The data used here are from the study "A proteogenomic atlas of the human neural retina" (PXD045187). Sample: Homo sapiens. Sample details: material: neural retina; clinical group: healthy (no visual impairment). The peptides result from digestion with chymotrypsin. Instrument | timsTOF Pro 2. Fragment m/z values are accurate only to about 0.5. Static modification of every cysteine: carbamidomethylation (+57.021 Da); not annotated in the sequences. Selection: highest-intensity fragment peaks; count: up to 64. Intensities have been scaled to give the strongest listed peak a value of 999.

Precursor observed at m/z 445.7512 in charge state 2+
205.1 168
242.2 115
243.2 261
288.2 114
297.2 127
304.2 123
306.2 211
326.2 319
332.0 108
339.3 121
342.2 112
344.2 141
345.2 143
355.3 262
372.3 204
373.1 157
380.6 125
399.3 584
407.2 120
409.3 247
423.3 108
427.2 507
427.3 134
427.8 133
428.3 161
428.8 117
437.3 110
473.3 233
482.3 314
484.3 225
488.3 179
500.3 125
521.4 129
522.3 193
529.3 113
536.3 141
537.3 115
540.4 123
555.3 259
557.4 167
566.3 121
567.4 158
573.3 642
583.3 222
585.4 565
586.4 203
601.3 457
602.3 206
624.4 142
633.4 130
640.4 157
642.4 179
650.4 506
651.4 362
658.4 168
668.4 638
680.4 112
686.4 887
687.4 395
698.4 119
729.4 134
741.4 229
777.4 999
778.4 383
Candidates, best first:
* LKLETTW | high
Backbone bonds with an ion: 6 of 6
Organism: Homo sapiens
Assignments: 205.1 [y1 +W]; 306.2 [y2 +T]; 407.2 [y3 +T]; 536.3 [y4 +E]; 777.4 [y6 +KL]; 242.2 [b2 +LK]; 355.3 [b3 +L]; 484.3 [b4 +E]; 585.4 [b5 +T]; 686.4 [b6 +T]; 288.2 [y2-H2O]; 567.4 [b5-H2O]; 668.4 [b6-H2O]; 586.4 [b5 iso1]; 687.4 [b6 iso1]; 778.4 [y6 iso1]